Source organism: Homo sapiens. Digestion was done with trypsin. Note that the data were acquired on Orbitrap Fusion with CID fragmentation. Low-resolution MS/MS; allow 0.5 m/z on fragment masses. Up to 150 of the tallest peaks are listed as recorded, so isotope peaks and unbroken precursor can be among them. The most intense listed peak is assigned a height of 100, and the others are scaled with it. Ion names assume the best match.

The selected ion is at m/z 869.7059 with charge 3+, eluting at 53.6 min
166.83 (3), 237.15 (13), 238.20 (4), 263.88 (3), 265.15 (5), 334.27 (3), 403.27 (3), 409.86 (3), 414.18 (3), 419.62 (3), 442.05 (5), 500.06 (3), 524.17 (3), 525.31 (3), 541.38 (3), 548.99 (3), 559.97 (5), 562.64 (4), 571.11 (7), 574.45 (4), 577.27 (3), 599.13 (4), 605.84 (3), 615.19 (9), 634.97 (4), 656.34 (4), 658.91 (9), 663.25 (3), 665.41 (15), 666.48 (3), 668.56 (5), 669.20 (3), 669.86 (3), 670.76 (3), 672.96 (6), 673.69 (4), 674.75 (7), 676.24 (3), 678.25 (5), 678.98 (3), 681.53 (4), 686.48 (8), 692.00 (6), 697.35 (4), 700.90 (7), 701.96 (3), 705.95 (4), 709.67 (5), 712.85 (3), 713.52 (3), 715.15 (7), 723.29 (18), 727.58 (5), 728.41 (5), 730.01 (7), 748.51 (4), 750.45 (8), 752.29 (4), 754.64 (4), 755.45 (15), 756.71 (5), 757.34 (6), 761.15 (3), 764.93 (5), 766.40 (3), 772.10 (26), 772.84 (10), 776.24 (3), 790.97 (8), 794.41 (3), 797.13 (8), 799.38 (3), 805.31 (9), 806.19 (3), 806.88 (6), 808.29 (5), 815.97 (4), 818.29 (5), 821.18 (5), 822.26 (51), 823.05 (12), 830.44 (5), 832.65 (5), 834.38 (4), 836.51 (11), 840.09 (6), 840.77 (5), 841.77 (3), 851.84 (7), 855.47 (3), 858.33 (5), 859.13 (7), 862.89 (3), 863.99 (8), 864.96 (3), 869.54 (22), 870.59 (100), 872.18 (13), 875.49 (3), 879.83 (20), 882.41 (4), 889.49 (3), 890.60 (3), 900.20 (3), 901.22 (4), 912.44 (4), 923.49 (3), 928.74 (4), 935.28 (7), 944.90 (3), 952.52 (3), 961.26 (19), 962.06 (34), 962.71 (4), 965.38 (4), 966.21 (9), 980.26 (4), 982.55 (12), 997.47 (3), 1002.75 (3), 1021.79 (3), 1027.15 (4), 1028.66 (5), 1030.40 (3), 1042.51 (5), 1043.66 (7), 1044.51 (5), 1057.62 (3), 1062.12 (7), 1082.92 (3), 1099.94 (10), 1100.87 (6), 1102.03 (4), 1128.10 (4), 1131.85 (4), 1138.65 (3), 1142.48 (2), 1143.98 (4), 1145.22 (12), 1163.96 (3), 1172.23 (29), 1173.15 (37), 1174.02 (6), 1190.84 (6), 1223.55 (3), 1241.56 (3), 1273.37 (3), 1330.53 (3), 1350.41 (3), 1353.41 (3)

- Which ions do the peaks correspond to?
  y14++ 822.26 | y20++ 1172.23 | y15++ 879.83 | y16++ 961.26 | y11++ 665.41 | a2 237.15 | y18++ 1099.94 | y5 615.19 | parent-H2O+++ 863.99 | y17++ 1042.51 | b2 265.15 | b8 965.38 | y7-H2O 855.47 | b5 524.17

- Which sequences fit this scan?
  TYGSDYYDPSEPTEEEEPSKQR, probability 99%

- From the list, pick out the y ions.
  y5, y11, y14, y15, y16, y17, y18 and y20.

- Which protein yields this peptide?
  Splicing factor, suppressor of white-apricot homolog (SFSWAP, Q12872), residues 152 to 173.

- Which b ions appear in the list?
  b2, b5 and b8.